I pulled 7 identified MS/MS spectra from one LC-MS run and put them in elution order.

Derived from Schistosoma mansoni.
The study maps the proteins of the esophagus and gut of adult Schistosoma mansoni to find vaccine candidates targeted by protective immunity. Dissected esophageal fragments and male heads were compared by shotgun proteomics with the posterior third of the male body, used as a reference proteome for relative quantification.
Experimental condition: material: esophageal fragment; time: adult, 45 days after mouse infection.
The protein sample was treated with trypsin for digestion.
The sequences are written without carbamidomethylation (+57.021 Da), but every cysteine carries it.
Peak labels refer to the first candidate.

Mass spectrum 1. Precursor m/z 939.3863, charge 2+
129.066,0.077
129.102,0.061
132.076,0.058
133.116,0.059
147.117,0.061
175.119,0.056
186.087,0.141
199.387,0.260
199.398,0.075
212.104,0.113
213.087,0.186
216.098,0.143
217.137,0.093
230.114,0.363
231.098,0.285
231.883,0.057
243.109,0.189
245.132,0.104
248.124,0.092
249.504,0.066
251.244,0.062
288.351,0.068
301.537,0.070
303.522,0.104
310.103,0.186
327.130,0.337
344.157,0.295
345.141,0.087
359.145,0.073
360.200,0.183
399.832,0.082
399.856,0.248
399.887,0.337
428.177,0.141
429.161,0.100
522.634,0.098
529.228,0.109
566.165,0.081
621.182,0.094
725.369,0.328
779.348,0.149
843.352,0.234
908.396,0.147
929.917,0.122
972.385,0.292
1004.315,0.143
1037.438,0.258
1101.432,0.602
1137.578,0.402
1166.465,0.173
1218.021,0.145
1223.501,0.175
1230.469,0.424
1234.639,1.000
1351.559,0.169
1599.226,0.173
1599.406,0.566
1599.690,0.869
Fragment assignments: {"248.124": "y2", "245.132": "b2", "529.228": "b4", "843.352": "b7", "972.385": "b8", "1101.432": "b9", "1230.469": "b10", "230.114": "y2-H2O", "231.098": "y2-NH3", "344.157": "y3-H2O", "345.141": "y3-NH3", "779.348": "b7-CH4SO", "908.396": "b8-CH4SO", "1037.438": "b9-CH4SO", "1223.501": "b11-CH4SO", "1351.559": "b12-CH4SO", "217.137": "a2"}
Putative peptide: MIM[+15.9949]HGQEEEEGQTNQT
Conf.: highly likely
Mods: oxidation on M3; Elemental formula: C73H116N22O32S2; Explained intensity: 33%

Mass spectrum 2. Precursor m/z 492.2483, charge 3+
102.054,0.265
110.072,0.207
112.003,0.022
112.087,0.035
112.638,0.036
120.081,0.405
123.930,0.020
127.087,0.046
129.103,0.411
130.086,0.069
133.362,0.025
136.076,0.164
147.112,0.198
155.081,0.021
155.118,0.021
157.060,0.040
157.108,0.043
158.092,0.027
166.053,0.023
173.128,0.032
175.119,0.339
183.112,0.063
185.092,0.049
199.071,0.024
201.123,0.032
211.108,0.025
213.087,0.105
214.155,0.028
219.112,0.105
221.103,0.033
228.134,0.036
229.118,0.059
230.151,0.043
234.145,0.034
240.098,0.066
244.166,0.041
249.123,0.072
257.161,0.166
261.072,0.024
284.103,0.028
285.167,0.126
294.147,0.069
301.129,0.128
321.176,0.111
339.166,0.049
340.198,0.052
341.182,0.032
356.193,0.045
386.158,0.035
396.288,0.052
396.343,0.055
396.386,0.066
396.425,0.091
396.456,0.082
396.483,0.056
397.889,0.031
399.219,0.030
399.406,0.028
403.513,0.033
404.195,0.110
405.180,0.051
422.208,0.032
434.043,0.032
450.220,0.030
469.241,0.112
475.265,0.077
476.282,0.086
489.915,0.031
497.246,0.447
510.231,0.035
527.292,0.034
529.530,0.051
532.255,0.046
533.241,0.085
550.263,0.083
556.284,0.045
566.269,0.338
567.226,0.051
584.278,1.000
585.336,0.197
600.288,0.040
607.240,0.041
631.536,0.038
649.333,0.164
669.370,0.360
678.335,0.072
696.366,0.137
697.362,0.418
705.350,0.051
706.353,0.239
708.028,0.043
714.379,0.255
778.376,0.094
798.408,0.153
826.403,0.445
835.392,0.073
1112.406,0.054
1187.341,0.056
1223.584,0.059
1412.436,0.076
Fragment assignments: {"147.112": "y1", "294.147": "y2", "422.208": "y3", "550.263": "y4", "649.333": "y5", "778.376": "y6", "285.167": "b2", "497.246": "b4", "584.278": "b5", "697.362": "b6", "826.403": "b7", "129.103": "y1-H2O", "130.086": "y1-NH3", "230.151": "y2-CH4SO", "404.195": "y3-H2O", "405.180": "y3-NH3", "532.255": "y4-H2O", "533.241": "y4-NH3", "585.336": "y5-CH4SO", "714.379": "y6-CH4SO", "566.269": "b5-H2O", "556.284": "a5", "669.370": "a6", "798.408": "a7", "356.193": "int VQQ", "102.054": "immonium E", "112.087": "immonium R-NH3"}
Putative peptide: RQPDSIEVQQM[+15.9949]K
Conf.: almost certain
Mods: oxidation on M11; Elemental formula: C60H103N19O22S; Explained intensity: 53%

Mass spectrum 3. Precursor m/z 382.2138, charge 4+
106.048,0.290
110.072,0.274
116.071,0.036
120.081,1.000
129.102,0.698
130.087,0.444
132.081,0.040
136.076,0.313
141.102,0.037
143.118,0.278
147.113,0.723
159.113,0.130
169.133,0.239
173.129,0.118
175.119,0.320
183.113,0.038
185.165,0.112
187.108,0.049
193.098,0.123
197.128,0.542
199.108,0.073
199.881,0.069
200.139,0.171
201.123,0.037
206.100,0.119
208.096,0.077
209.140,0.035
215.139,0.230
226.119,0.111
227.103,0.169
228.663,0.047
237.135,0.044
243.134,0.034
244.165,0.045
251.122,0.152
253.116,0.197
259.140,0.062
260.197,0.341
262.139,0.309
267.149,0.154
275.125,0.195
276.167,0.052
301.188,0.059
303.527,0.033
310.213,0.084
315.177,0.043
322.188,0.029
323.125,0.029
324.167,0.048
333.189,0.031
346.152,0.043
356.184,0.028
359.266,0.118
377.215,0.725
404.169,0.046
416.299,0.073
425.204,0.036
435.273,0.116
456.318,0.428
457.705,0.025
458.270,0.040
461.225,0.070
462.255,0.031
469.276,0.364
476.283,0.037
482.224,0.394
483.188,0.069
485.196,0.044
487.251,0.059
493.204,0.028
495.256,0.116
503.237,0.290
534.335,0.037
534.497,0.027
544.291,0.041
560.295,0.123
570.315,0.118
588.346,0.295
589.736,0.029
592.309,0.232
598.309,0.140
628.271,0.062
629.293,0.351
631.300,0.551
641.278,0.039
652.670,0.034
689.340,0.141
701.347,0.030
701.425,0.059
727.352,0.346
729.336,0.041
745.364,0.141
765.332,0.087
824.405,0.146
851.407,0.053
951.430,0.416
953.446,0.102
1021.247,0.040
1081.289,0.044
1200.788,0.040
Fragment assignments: {"147.113": "y1", "260.197": "y2", "359.266": "y3", "456.318": "y4", "228.663": "y4^2+", "243.134": "b2", "745.364": "b6", "129.102": "y1-H2O", "130.087": "y1-NH3", "598.309": "b5-H2O", "727.352": "b6-H2O", "824.405": "b7-H2O", "953.446": "b8-H2O", "215.139": "a2", "310.213": "int PVI", "404.169": "int HHE", "493.204": "int HEPE", "503.237": "int VHHE", "110.072": "immonium H"}
Putative peptide: EIVHHEPEVPVIK
Conf.: almost certain
Mods: none; Elemental formula: C70H112N18O20; Explained intensity: 29%

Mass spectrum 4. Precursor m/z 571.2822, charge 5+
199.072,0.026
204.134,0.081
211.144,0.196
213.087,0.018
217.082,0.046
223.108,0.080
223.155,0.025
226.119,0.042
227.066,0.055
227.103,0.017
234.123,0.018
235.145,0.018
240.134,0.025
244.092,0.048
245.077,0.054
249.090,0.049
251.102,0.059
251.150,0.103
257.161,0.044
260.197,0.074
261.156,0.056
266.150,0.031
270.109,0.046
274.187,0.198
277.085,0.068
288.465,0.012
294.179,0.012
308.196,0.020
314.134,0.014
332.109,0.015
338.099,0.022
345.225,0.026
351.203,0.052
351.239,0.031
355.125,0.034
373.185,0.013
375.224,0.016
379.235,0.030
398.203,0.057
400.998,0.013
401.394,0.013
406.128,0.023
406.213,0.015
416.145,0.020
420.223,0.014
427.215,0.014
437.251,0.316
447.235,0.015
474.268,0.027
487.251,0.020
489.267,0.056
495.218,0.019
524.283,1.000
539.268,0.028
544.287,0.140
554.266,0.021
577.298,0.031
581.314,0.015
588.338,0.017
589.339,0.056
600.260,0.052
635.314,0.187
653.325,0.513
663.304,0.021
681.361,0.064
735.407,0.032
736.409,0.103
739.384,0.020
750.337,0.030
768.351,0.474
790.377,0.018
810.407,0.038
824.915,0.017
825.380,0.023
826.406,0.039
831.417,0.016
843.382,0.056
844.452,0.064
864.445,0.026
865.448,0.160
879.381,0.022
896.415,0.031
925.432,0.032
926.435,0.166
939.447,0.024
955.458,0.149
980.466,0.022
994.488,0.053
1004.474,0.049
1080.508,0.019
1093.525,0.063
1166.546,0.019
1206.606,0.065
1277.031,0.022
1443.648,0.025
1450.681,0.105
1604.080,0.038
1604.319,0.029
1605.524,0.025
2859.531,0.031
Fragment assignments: {"274.187": "y2", "437.251": "y3", "524.283": "y4", "653.325": "y5", "768.351": "y6", "896.415": "y7", "825.380": "y21^3+", "266.150": "b3", "379.235": "b4", "257.161": "y2-NH3", "420.223": "y3-NH3", "635.314": "y5-H2O", "750.337": "y6-H2O", "879.381": "y7-NH3", "351.239": "a4", "199.072": "int ES-H2O", "211.144": "int PL", "217.082": "int ES", "223.108": "int SY-CO", "223.155": "int LH-CO", "227.066": "int ED-H2O", "244.092": "int DQ", "245.077": "int ED", "251.102": "int SY", "251.150": "int LH", "270.109": "int PGD", "308.196": "int PPL", "332.109": "int DES", "398.203": "int PGDK", "495.218": "int HIED", "577.298": "int PPLPGD", "600.260": "int PGDKSD"}
Putative peptide: APPLPGDKSDKDLHIEDQQDESYVR
Conf.: highly likely
Mods: none; Elemental formula: C122H190N34O45; Explained intensity: 58%

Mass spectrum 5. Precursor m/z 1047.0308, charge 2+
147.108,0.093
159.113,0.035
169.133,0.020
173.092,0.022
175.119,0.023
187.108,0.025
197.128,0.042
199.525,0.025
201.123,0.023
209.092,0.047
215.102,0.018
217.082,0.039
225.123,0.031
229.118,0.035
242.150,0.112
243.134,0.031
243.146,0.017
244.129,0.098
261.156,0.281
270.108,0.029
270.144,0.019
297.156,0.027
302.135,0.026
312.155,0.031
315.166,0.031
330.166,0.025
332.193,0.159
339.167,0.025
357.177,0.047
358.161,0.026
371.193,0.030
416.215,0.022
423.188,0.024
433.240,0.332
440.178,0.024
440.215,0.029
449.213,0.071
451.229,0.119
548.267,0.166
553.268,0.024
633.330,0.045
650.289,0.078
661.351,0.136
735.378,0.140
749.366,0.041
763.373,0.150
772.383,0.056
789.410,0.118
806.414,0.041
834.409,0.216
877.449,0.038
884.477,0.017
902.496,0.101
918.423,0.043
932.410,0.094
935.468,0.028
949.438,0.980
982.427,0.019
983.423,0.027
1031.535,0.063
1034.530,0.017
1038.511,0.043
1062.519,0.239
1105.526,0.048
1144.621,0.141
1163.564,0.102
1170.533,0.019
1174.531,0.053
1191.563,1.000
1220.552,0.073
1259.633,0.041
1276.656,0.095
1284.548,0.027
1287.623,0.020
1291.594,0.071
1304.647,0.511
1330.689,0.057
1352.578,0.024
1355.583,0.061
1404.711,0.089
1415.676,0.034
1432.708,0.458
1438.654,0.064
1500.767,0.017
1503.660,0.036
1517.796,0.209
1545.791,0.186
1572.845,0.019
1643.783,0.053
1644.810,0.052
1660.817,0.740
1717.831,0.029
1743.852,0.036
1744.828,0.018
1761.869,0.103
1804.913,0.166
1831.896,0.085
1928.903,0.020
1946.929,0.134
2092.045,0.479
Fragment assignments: {"261.156": "y2", "332.193": "y3", "433.240": "y4", "548.267": "y5", "661.351": "y6", "789.410": "y7", "902.496": "y8", "1031.535": "y9", "1144.621": "y10", "1330.689": "y12", "449.213": "b3", "650.289": "b5", "763.373": "b6", "834.409": "b7", "949.438": "b8", "1062.519": "b9", "1191.563": "b10", "1304.647": "b11", "1432.708": "b12", "1545.791": "b13", "1660.817": "b14", "1761.869": "b15", "1946.929": "b17", "243.146": "y2-H2O", "244.129": "y2-NH3", "315.166": "y3-NH3", "416.215": "y4-NH3", "772.383": "y7-NH3", "884.477": "y8-H2O", "932.410": "b8-NH3", "1174.531": "b10-NH3", "1287.623": "b11-NH3", "1415.676": "b12-NH3", "1643.783": "b14-NH3", "1743.852": "b15-H2O", "1744.828": "b15-NH3", "735.378": "a6", "806.414": "a7", "1034.530": "a9", "1163.564": "a10", "1276.656": "a11", "1404.711": "a12", "1517.796": "a13", "1038.511": "precursor-NH3^2+", "173.092": "int TA", "201.123": "int DL-CO", "217.082": "int ES", "225.123": "int LE-H2O", "229.118": "int DL", "242.150": "int IQ", "243.134": "int LE", "312.155": "int LDT-H2O", "330.166": "int LDT", "357.177": "int QLD", "358.161": "int DLE", "371.193": "int EIQ"}
Putative peptide: RYESNIADLEIQLDTANK
Conf.: almost certain
Mods: none; Elemental formula: C89H145N25O33; Explained intensity: 78%

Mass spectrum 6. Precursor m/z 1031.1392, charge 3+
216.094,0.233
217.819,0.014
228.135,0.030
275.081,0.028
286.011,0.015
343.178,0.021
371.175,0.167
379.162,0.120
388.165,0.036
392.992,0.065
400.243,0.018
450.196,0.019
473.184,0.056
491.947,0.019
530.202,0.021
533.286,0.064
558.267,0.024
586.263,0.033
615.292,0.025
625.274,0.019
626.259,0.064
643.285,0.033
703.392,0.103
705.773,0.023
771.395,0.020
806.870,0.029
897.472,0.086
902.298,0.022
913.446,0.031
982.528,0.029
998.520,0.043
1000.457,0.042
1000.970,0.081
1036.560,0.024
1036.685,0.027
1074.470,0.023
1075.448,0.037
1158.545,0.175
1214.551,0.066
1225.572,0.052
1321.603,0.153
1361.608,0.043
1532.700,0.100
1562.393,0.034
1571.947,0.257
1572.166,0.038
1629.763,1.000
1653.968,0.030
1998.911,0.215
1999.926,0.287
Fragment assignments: {"533.286": "y4", "703.392": "y6", "897.472": "y8", "998.520": "y9", "1158.545": "y10", "1321.603": "y11", "1532.700": "y13", "1629.763": "y14", "1999.926": "y17", "1000.457": "y17^2+", "216.094": "b2", "379.162": "b3", "450.196": "b4", "806.870": "y14-NH3^2+", "586.263": "b6-H2O", "1074.470": "b10-H2O", "1075.448": "b10-NH3", "228.135": "int NI", "275.081": "int CN", "371.175": "int PLC", "388.165": "int CNI", "473.184": "int PTCN"}
Putative peptide: TNYAGPTCNIPLCPPNYCTGHGICVVR
Conf.: highly likely
Mods: only the fixed ones; Elemental formula: C131H203N39O40S4; Explained intensity: 68%

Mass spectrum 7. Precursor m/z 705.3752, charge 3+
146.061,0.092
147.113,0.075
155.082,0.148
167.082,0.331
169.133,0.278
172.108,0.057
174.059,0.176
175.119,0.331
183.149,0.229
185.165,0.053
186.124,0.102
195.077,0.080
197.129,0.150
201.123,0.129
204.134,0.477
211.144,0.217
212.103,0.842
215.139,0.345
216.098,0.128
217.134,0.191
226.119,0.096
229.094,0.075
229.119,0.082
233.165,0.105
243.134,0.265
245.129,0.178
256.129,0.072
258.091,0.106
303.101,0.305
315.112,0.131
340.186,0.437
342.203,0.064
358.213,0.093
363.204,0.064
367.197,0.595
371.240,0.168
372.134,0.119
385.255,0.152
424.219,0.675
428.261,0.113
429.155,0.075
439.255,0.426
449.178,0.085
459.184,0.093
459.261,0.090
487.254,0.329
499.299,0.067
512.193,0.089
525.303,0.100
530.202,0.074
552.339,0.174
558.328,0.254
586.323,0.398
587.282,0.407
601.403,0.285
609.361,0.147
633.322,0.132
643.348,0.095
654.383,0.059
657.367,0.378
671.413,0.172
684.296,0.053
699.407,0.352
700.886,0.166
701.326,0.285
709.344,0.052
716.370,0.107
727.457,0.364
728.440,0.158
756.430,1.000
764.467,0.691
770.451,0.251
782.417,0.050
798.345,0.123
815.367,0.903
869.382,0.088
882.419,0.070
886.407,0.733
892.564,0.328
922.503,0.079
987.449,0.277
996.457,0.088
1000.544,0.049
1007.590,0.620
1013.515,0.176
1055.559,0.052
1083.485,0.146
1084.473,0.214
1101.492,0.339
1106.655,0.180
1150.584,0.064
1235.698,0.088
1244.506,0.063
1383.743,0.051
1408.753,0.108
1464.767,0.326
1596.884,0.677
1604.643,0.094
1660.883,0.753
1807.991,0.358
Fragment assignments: {"175.119": "y1", "385.255": "y3", "727.457": "y6", "1464.767": "y12", "782.417": "y13^2+", "1660.883": "y14", "243.134": "b2", "340.186": "b3", "1596.884": "y14-CH4SO", "1807.991": "y16-CH4SO", "633.322": "b6-NH3", "215.139": "a2"}
Putative peptide: LEPNPVTNIFM[+15.9949]DSVRPIR
Conf.: highly likely
Mods: oxidation on M11; Elemental formula: C93H152N26O28S; Explained intensity: 18%
Likely also present: FPLEVLGPCNTANNYGYGK (3+, m/z 705.34): y1 147.113, y2 204.134, b2 245.129, b3 358.213, y3 367.197, y4 424.219, b4 487.254, b5 586.323, y5 587.282, b6 699.407, y6 701.326, b7 756.430, y7 815.367, y8 886.407, y9 987.449, b9 1013.515, y10 1101.492